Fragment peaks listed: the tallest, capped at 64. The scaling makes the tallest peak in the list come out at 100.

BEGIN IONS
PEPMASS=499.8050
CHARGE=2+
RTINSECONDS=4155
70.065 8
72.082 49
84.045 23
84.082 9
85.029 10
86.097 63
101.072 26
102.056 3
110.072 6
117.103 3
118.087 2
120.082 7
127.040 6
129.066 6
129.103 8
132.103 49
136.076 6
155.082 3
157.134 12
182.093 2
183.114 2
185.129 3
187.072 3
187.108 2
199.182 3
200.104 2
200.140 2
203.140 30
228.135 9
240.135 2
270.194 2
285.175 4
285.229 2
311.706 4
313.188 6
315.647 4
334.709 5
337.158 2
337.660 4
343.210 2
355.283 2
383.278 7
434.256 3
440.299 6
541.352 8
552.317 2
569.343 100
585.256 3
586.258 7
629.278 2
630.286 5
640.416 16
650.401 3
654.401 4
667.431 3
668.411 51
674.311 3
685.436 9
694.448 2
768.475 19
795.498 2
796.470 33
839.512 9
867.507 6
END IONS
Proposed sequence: RLLGEVQAL (99%)
Modifications: none | Formula: C44H79N13O13 | Monoisotopic mass: 997.5920 Da | Precursor error: +3.4 ppm | Backbone bonds with an ion: 7 of 8 | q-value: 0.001 | Source protein: Heat shock factor protein 4 (HSF4, Q9ULV5) | Residues: 138-146 | Neutral mass: 997.595 Da
Marked peaks:
  569.343 b5
  86.097 L/I immonium
  668.411 b6
  132.103 y1
  72.082 V immonium
  796.470 b7
  203.140 y2
  101.072 Q immonium
  84.045 E-H2O immonium
  768.475 a7
  640.416 a6
  839.512 a8
  228.135 internal-VQ
  541.352 a5
  383.278 b3
  867.507 b8
  440.299 b4
  313.188 y3-H2O
  334.709 b6²⁺
  285.175 b5²⁺
  650.401 b6-H2O
  102.056 E immonium
  185.129 y2-H2O
  434.256 b8²⁺
  187.072 internal-GE
  552.317 b5-NH3
  270.194 b2
  200.140 internal-VQ-CO
  200.104 internal-QA
  355.283 a3

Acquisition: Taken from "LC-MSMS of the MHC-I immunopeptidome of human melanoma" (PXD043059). Material from Homo sapiens was analysed. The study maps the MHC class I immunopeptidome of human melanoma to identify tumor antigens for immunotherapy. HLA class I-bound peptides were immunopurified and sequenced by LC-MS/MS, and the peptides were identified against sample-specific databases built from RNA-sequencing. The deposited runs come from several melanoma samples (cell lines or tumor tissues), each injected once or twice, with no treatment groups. The workflow contained no protease digestion step. Acquisition instrument: orbitrap.